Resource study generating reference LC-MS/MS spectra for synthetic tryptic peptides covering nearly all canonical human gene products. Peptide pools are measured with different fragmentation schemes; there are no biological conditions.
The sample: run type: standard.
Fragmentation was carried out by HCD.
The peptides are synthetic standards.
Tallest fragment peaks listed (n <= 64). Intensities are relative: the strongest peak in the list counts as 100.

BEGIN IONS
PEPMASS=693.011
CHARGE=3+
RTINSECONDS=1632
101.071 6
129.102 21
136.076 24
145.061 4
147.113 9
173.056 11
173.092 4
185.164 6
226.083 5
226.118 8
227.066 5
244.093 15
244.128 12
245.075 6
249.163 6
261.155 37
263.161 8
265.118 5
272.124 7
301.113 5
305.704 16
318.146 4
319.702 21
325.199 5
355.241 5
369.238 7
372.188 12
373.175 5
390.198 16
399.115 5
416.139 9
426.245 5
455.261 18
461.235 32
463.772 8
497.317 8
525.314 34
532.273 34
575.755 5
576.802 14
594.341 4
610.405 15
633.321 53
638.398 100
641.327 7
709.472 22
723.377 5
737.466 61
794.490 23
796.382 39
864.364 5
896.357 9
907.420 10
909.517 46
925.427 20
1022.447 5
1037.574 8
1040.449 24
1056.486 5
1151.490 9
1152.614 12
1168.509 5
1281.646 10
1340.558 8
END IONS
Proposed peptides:
* PARTVLVGDQDEYTAAENK [high, 99%]
Explained intensity: 89% | Bonds covered: 16 of 18 | Neutral mass: 2076.011 Da | Residues the ladder does not order: P1-R3
Peak labels: 638.398 b(6); 737.466 b(7); 633.321 y(6); 909.517 b(9); 796.382 y(7); 261.155 y(2); 532.273 y(5); 525.314 b(5); 461.235 y(4); 136.076 imm. Y; 1040.449 y(9); 794.490 b(8); 709.472 a(7); 129.102 y(1)-18; 319.702 b(6)^2; 925.427 y(8); 455.261 b(9)^2; 390.198 y(3); 244.093 int. DQ; 610.405 a(6); 576.802 b(11)^2; 372.188 y(3)-18; 244.128 y(2)-17; 173.056 int. GD; 1281.646 b(12); 907.420 y(8)-18; 1151.490 y(10)-17; 416.139 int. GDQD; 147.113 y(1); 1037.574 b(10); 1340.558 y(12); 497.317 a(5); 263.161 b(5)^2; 272.124 int. VGD; 641.327 b(12)^2; 369.238 b(7)^2; 245.075 int. DE; 101.071 imm. Q; 426.245 b(4); 1168.509 y(10); 265.118 int. YT; 1022.447 y(9)-18; 301.113 int. GDQ; 373.175 y(3)-17; 575.755 y(10)-18^2; 227.066 int. DE-18; 325.199 b(3); 173.092 int. TA; 145.061 int. GD-28